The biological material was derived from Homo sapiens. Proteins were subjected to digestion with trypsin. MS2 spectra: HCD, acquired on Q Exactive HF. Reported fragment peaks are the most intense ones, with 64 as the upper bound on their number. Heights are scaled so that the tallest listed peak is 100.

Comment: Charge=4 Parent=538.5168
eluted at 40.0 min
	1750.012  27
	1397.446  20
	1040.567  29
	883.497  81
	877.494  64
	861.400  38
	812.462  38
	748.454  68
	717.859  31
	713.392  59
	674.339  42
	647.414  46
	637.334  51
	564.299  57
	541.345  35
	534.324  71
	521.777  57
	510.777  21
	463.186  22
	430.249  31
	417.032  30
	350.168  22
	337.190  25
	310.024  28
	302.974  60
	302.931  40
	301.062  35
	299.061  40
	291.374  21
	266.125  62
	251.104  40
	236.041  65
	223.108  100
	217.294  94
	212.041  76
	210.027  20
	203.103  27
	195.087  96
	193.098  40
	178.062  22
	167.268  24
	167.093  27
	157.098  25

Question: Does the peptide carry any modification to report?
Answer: No, none.

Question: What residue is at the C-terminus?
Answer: Lysine (K)

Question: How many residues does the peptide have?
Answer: 20 amino acid residues.

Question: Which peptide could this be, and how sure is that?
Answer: {"TTKSPSDSGYSYETIGKTTK": 0.99}

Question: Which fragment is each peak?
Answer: 534.32 -> y5; 748.45 -> y7; 877.49 -> y8; 564.30 -> y10++; 647.41 -> y6; 674.34 -> y12++; 861.40 -> b9; 430.25 -> y8-H2O++; 717.86 -> y13++; 1040.57 -> y9; 203.10 -> b2; 157.10 -> b3-H2O++; 350.17 -> b7-H2O++

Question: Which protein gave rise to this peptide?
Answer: Microtubule-associated protein 1B (MAP1B, P46821), residues 1912 to 1931.

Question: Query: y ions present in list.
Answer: y5, y6, y7, y8, y9, y10, y12 and y13.

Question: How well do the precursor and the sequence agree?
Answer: The error is +0.1 ppm, given a calculated m/z of 538.5168.

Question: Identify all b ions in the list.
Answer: b2 and b9.